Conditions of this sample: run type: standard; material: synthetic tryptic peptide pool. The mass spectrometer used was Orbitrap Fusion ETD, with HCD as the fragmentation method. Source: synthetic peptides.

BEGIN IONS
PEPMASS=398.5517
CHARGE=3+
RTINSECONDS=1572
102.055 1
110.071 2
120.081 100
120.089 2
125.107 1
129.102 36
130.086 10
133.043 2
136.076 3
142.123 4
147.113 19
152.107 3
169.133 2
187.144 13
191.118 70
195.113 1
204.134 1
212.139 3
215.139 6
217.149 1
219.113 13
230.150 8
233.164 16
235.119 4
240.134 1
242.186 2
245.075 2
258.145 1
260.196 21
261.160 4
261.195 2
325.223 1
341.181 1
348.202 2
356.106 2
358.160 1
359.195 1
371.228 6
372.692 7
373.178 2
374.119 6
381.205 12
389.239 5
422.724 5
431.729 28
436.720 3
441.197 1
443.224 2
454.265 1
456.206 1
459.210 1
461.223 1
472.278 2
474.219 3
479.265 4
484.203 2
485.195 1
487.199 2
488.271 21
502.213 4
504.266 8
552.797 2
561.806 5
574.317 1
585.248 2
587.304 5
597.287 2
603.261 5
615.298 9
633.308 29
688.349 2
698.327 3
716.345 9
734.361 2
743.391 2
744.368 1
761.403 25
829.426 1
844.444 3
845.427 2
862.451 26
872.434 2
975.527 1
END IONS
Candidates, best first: {"AFLTKEDELK": "very strong"}
Modified residues: none
Precursor neutral mass: 1192.633 Da
Peptide ends: one end was not made by the enzyme
Marked peaks: 147.113 y1+; 260.196 y2+; 389.239 y3+; 504.266 y4+; 633.308 y5+; 761.403 y6+; 381.205 y6++; 862.451 y7+; 431.729 y7++; 975.527 y8+; 488.271 y8++; 561.806 y9++; 219.113 b2+; 129.102 y1-H2O+; 130.086 y1-NH3+; 242.186 y2-H2O+; 371.228 y3-H2O+; 615.298 y5-H2O+; 743.391 y6-H2O+; 372.692 y6-NH3++; 844.444 y7-H2O+; 845.427 y7-NH3+; 422.724 y7-H2O++; 479.265 y8-H2O++; 552.797 y9-H2O++; 191.118 a2+; 187.144 int(LT-CO); 212.139 int(TK-H2O); 215.139 int(LT); 230.150 int(TK); 233.164 int(FL-CO); 240.134 int(KE-H2O); 245.075 int(ED); 258.145 int(KE); 261.160 int(FL); 341.181 int(TKE-H2O); 356.106 int(EDE-H2O); 358.160 int(DEL); 359.195 int(TKE); 374.119 int(EDE); 472.278 int(LTKE); 474.219 int(TKED); 487.199 int(EDEL); 502.213 int(KEDE); 102.055 imm E; 120.081 imm F; 261.195 y2+ isotope